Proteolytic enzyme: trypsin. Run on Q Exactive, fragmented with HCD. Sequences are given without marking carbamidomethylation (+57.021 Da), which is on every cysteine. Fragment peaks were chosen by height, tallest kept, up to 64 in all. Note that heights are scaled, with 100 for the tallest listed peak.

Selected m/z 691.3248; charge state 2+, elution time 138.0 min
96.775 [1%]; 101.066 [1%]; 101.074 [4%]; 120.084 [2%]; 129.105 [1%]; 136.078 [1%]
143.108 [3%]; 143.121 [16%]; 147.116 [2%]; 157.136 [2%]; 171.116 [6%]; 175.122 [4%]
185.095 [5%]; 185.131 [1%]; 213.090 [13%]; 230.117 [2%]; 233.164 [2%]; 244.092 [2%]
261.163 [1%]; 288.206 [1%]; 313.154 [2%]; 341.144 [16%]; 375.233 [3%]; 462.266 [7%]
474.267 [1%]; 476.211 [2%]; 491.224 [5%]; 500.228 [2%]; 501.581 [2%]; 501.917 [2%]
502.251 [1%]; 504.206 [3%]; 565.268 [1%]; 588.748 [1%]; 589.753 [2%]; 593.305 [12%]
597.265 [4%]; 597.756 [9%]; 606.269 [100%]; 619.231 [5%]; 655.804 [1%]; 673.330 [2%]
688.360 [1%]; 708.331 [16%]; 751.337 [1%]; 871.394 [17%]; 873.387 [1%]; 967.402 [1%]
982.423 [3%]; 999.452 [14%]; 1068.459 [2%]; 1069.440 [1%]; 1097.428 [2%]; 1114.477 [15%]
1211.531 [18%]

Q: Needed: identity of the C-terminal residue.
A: The residue is arginine (R).

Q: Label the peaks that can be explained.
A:
244.092: DQ internal
341.144: PDQ internal
375.233: y3
462.266: y4
491.224: y8-H2O++
500.228: y8++
504.206: PDQY internal
593.305: y5
597.265: y10-H2O++
597.756: y10-NH3++
606.269: y10++
619.231: PDQYD internal
655.804: y11++
708.331: y6
871.394: y7
982.423: y8-NH3
999.452: y8
1114.477: y9
1211.531: y10

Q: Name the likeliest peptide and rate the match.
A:
#1 AVPDQYDMSSLR: confident, 99%

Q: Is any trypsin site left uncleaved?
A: Missed sites: 0.

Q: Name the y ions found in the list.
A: y3, y4, y5, y6, y7, y8, y9, y10 and y11.